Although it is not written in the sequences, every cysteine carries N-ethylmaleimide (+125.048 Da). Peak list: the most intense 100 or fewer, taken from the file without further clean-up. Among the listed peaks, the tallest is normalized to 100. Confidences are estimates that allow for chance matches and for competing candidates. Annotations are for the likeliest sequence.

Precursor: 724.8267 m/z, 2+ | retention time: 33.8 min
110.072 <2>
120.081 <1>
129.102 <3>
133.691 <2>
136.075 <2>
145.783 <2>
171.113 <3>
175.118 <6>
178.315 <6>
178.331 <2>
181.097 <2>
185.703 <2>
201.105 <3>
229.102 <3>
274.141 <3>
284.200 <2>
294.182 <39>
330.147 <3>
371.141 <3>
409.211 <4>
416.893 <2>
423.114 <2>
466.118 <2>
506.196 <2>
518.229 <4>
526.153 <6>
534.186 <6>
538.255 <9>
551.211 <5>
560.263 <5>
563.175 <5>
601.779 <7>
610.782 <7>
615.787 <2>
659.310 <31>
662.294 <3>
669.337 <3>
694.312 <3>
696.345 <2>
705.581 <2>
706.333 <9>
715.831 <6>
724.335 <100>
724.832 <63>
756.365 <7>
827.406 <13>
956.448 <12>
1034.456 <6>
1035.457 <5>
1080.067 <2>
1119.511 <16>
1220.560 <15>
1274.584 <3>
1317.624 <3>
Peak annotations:
  724.83 precursor++
  659.31 y11++
  1119.51 y9+
  1220.56 y10+
  827.41 y7+
  956.45 y8+
  601.78 y10-H2O++
  610.78 y10++
  756.37 y6+
  175.12 y1+
  715.83 precursor-H2O++
  560.26 y9++
  330.15 b3+
  201.11 a2+
  1317.62 y11+
  669.34 y5+
  229.10 b2+
  136.08 Imm-Y
  110.07 Imm-H
Putative peptide: MPTYEASHELDR
Confidence: 99%
Mods: none; Monoisotopic mass: 1447.6402 Da; Bonds covered: 8 of 11; Precursor neutral mass: 1447.639 Da; Residues whose order the peaks leave open: H8-D11

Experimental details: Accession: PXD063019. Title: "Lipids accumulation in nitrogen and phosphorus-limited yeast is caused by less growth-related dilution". The study covers Yarrowia lipolytica and Rhodotorula toruloides. Sample details: strain: IFO0880; material: cells; method: label-free data-dependent acquisition, Orbitrap Fusion Lumos. Protease: trypsin. Fragmented by HCD.